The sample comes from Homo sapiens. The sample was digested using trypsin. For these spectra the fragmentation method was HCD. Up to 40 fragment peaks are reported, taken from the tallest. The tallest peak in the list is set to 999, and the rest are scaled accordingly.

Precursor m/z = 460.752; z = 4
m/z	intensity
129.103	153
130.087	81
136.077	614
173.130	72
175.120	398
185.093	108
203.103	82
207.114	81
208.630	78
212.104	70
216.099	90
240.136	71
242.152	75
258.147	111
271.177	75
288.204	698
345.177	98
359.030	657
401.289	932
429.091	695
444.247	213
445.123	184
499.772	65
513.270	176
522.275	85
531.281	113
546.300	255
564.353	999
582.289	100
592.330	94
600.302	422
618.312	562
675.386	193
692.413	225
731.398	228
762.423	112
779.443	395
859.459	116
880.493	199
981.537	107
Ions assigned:
m/z 175.120: y1
m/z 288.204: y2
m/z 401.289: y3
m/z 564.353: y4
m/z 692.413: y5
m/z 779.443: y6
m/z 880.493: y7
m/z 981.537: y8
m/z 258.147: b2
m/z 345.177: b3
m/z 444.247: b4
m/z 531.281: b5
m/z 618.312: b6
m/z 731.398: b7
m/z 859.459: b8
m/z 271.177: y2-NH3
m/z 675.386: y5-NH3
m/z 762.423: y6-NH3
m/z 546.300: y9-H2O²⁺
m/z 240.136: b2-H2O
m/z 513.270: b5-H2O
m/z 600.302: b6-H2O
m/z 522.275: b10-H2O²⁺
m/z 185.093: int TT-H2O
m/z 203.103: int TT
m/z 216.099: int SQ
m/z 242.152: int LQ
m/z 136.077: immonium Y
Best hit: KESVSSLQTTSQYLIR
Conf.: 99%
Monoisotopic mass: 1838.9738 Da; Bonds covered: 14 of 15; Source protein: Glycoprotein integral membrane protein 1 (GINM1, Q9NU53); Taxon: Homo sapiens